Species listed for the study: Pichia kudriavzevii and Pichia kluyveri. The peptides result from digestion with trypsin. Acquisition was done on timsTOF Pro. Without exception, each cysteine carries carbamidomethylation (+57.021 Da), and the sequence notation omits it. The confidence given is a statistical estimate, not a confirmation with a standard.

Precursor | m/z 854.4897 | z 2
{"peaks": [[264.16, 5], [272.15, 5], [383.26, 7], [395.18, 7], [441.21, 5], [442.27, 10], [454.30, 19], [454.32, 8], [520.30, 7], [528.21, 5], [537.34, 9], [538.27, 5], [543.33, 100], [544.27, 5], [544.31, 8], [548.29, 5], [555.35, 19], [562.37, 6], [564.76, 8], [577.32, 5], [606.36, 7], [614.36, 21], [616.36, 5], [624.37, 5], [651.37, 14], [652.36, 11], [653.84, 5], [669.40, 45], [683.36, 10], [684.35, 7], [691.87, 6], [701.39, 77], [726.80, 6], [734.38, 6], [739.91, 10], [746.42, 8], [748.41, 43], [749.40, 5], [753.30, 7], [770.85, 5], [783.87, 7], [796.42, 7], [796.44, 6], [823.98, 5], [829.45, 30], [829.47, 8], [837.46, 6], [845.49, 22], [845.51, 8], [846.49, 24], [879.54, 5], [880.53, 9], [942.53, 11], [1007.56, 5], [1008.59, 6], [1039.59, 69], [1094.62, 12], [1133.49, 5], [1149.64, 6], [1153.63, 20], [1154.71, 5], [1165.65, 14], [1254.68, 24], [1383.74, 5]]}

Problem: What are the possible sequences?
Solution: VLLGATNPLQSAPGTIR 0.99

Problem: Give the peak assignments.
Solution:
- 383.26: b4
- 454.30: b5
- 520.30: y10(2+)
- 537.34: b6-H2O
- 543.33: y5
- 555.35: b6
- 577.32: y11(2+)
- 614.36: y6
- 651.37: b7-H2O
- 652.36: b7-NH3
- 669.40: b7
- 683.36: y14-NH3(2+)
- 691.87: y14(2+)
- 701.39: y7
- 739.91: y15-NH3(2+)
- 748.41: y15(2+)
- 796.44: y16-NH3(2+)
- 829.45: y8
- 845.49: p-H2O(2+)
- 879.54: b9
- 942.53: y9
- 1039.59: y10
- 1094.62: b11
- 1153.63: y11
- 1165.65: b12
- 1254.68: y12

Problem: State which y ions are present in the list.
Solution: y5, y6, y7, y8, y9, y10, y11, y12, y14 and y15.

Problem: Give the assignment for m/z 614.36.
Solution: The m/z 614.36 peak is y6, meaning the last 6 residues (APGTIR), charge 1+.

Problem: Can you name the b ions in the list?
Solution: b4, b5, b6, b7, b9, b11 and b12.

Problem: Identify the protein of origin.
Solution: Nucleoside diphosphate kinase (DAPK24_000780, A0AAV5QW88, Pichia kluyveri), residues 89 to 105.